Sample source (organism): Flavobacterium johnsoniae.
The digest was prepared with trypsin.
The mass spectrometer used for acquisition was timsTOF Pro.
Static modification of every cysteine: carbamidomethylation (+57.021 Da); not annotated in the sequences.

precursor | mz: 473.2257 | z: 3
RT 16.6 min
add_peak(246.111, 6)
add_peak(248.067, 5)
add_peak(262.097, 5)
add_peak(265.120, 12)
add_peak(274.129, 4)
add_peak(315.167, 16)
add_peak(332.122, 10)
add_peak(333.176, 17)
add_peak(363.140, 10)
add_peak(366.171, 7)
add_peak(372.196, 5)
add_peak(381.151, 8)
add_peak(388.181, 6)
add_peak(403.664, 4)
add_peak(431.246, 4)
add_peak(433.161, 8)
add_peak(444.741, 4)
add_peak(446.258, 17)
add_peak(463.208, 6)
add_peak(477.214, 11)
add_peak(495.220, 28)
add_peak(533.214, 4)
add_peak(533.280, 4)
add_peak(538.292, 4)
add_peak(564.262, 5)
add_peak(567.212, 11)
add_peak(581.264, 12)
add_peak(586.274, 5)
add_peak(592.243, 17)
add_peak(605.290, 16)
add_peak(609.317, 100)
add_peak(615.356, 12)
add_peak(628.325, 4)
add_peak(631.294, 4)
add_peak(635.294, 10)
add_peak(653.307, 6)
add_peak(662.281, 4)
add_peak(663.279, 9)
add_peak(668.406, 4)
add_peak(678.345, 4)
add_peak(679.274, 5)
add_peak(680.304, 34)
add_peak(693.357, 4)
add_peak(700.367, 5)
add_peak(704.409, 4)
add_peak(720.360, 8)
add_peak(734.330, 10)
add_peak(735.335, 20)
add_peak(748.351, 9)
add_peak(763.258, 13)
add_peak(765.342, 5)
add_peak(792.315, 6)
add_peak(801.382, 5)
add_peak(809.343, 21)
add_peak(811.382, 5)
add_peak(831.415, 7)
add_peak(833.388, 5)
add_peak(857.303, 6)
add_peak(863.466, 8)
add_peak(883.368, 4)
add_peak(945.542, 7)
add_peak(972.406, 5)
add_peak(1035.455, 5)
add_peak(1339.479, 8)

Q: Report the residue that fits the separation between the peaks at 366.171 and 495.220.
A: Subtraction gives 129.049, which matches the residue mass of glutamate (E) (129.043).

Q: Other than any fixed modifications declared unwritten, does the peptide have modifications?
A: No.

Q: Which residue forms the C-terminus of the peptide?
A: Lysine, i.e. K.

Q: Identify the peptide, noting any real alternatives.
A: {"LDHENAEYIEGK": "high"}

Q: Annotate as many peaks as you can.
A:
ion	m/z
y(3)-H2O	315.167
y(3)	333.176
internal-HEN-H2O	363.140
b(3)	366.171
internal-HEN	381.151
y(4)	446.258
b(4)-H2O	477.214
b(4)	495.220
y(10)-H2O²⁺	586.274
b(5)-NH3	592.243
y(5)	609.317
b(6)-H2O	662.281
b(6)-NH3	663.279
b(6)	680.304
y(6)-H2O	720.360
b(7)-NH3	792.315
b(7)	809.343
b(8)	972.406
y(9)-NH3	1035.455

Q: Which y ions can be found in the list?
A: y3, y4 and y5.

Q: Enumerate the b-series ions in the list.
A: b3, b4, b6, b7 and b8.